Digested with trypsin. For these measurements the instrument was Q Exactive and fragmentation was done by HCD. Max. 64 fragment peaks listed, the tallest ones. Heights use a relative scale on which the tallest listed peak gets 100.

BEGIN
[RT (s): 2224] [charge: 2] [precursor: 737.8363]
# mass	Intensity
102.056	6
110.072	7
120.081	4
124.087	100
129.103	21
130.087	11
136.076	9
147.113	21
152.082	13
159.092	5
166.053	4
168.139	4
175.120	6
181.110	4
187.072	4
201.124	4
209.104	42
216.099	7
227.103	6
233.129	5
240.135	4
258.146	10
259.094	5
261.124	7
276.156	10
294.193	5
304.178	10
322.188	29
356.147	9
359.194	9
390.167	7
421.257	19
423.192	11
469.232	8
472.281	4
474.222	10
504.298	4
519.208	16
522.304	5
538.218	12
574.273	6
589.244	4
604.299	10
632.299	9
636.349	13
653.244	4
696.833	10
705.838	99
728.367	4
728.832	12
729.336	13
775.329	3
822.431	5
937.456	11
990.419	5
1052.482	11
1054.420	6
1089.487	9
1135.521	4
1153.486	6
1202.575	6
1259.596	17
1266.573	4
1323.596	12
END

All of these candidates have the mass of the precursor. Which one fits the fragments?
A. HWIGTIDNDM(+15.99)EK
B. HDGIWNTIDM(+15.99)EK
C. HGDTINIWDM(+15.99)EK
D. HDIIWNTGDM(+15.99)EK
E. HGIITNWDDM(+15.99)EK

E, namely HGIITNWDDM(+15.99)EK. The counts of b and y ions that match are 7 for A, 7 for B, 7 for C, 7 for D and 13 for E.

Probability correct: 0.99
Fragment annotation: {"705.838": "p-64(2+)", "129.103": "y1-18", "147.113": "y1", "421.257": "b4", "729.336": "p-18(2+) isotope", "636.349": "b6", "538.218": "y4", "728.832": "p-18(2+)", "423.192": "y3", "937.456": "b8", "130.087": "y1-17", "1052.482": "b9", "276.156": "y2", "474.222": "y4-64", "258.146": "y2-18", "359.194": "y3-64", "469.232": "b8(2+)", "110.072": "immonium H", "102.056": "immonium E", "1054.420": "y8", "159.092": "immonium W", "990.419": "y8-64", "522.304": "b5", "822.431": "b7", "653.244": "y5", "1135.521": "b10-64", "589.244": "y5-64", "504.298": "b5-18", "775.329": "y6-64"}